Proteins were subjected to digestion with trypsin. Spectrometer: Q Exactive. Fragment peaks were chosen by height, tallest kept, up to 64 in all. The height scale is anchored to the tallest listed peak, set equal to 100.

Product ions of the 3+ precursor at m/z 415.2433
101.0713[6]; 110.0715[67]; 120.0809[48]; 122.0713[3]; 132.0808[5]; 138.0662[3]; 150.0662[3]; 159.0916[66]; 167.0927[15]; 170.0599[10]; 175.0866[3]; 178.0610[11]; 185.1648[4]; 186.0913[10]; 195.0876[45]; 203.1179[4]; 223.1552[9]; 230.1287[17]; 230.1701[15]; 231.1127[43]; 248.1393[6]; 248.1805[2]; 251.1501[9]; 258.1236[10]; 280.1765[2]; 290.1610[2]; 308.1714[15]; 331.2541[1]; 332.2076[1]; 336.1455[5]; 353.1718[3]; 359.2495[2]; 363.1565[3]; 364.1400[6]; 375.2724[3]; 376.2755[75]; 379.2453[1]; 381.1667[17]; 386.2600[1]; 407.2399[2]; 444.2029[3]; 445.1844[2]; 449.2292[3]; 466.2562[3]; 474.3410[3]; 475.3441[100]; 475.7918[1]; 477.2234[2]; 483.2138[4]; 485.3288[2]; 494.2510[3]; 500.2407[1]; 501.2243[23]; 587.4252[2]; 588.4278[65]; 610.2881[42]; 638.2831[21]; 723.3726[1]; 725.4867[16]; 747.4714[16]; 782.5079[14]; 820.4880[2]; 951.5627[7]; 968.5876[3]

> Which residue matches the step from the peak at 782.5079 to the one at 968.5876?
The residue matching the gap of 186.0797 is tryptophan (W), residue mass 186.0793.

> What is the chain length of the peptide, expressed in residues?
It contains 8 residues.

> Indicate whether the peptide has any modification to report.
Yes. Modification(s): a TMT 6/10/11-plex tag on K8.

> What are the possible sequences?
1. QFWGHLVK(tmt) (confident, 99%)

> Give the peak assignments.
- 101.07: a1
- 110.07: immonium H
- 120.08: immonium F
- 159.09: immonium W
- 167.09: internal GH-CO
- 195.09: internal GH
- 223.16: internal HL-CO
- 230.17: tag ion
- 248.14: a2
- 251.15: internal HL
- 258.12: b2-H2O
- 308.17: internal GHL
- 359.25: y1-NH3
- 376.28: y1
- 381.17: internal WGH
- 407.24: internal GHLV
- 444.20: b3-H2O
- 445.18: b3-NH3
- 475.34: y2
- 494.25: internal WGHL
- 501.22: b4-H2O
- 588.43: y3
- 638.28: b5-H2O
- 725.49: y4
- 782.51: y5
- 951.56: y6-NH3
- 968.59: y6

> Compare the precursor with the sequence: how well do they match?
Against the calculated m/z of 415.2431, the error is +0.4 ppm.

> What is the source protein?
Probable malate:quinone oxidoreductase 2 (mqo2, P65424), residues 92 to 99.

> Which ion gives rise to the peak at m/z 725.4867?
The peak at m/z 725.4867 is y4: the last 4 residues (HLVK), charge 1+.